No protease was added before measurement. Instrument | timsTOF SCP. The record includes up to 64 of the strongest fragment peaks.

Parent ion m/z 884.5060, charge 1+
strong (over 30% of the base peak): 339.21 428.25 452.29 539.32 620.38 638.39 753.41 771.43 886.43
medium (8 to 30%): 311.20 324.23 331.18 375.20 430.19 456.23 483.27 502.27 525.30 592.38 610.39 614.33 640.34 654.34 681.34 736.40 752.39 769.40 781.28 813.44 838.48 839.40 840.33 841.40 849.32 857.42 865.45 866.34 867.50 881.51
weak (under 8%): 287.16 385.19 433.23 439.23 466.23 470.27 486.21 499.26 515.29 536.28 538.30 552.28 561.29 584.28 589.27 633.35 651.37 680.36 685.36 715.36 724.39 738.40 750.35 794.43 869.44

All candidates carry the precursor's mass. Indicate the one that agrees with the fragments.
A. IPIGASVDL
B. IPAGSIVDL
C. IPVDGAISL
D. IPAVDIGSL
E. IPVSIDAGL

A. b and y ion matches: 8 for A, 5 for B, 2 for C, 2 for D and 2 for E.

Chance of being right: 99%
Ion assignments: 324.23 b3, 339.21 PIGA internal, 433.23 y4, 452.29 b5, 525.30 PIGASV internal, 539.32 b6, 561.29 y6, 610.39 a7, 620.38 b7-H2O, 638.39 b7, 753.41 b8, 771.43 y8